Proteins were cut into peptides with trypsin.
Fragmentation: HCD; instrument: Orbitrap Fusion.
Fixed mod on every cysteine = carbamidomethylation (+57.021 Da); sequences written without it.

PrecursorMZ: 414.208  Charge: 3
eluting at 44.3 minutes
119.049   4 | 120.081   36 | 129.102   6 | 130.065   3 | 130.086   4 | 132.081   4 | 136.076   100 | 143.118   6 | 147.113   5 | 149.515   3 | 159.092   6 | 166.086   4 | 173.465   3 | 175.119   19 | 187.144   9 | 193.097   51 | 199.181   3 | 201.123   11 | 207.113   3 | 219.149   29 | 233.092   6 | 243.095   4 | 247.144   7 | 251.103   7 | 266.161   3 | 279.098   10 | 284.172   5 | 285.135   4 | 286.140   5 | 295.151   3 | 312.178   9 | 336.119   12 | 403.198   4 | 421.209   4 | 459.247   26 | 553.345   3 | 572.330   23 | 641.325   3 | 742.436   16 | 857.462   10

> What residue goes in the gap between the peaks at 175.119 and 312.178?
The gap amounts to 137.059; the matching residue is histidine (H) at residue mass 137.059.

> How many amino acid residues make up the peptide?
The peptide has 10 residues.

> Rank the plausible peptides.
GYYDGLIFHR, probability 99%

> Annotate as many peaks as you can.
120.081 imm. F, 136.076 imm. Y, 175.119 y1, 193.097 a2, 251.103 internal-YD-CO, 279.098 internal-YD, 285.135 internal-FH, 286.140 internal-DGL, 295.151 y2-NH3, 312.178 y2, 336.119 internal-YDG, 459.247 y3, 572.330 y4, 742.436 y6, 857.462 y7

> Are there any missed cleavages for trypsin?
It has none.